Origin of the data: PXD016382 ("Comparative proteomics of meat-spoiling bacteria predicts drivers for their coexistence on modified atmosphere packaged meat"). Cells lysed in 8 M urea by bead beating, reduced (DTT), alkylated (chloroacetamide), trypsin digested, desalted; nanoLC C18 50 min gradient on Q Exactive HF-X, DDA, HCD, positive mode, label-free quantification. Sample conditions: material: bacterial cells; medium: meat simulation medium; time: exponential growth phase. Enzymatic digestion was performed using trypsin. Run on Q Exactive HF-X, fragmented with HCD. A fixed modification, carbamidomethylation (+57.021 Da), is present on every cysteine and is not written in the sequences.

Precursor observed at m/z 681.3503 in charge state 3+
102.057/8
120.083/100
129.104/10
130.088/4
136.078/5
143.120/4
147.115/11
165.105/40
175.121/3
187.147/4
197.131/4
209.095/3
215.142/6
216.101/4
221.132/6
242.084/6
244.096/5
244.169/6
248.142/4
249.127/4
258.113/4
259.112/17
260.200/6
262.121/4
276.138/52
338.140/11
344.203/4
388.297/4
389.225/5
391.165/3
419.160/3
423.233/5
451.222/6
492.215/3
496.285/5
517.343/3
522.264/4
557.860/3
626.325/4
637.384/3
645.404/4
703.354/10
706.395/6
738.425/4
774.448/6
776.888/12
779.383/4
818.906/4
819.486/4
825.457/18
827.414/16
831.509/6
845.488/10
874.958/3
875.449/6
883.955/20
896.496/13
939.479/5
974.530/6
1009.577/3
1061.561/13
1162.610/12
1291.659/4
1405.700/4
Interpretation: FQLTFNETSEAEQEKLK
Est. probability: 0.99
PTMs: none
Monoisotopic mass: 2041.0004 Da
Precursor mass error: +14.0 ppm
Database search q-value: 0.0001
Measured neutral mass: 2041.029 Da
What each peak is: 102.057 immonium E; 120.083 immonium F; 129.104 y1-H2O; 130.088 y1-NH3; 147.115 y1; 187.147 internal-LT-CO; 197.131 internal-LT-H2O; 215.142 internal-LT; 216.101 internal-NE-CO; 221.132 internal-TF-CO; 244.096 internal-NE; 248.142 a2; 249.127 internal-TF; 258.113 internal-EQ; 259.112 b2-NH3; 260.200 y2; 262.121 internal-FN; 276.138 b2; 388.297 y3; 389.225 b3; 391.165 internal-FNE; 492.215 internal-TFNE; 517.343 y4; 645.404 y5; 703.354 y12++; 774.448 y6; 776.888 y13++; 818.906 y14-NH3++; 827.414 y14++; 845.488 y7; 874.958 y15-H2O++; 875.449 y15-NH3++; 883.955 y15++; 974.530 y8; 1061.561 y9; 1162.610 y10; 1291.659 y11; 1405.700 y12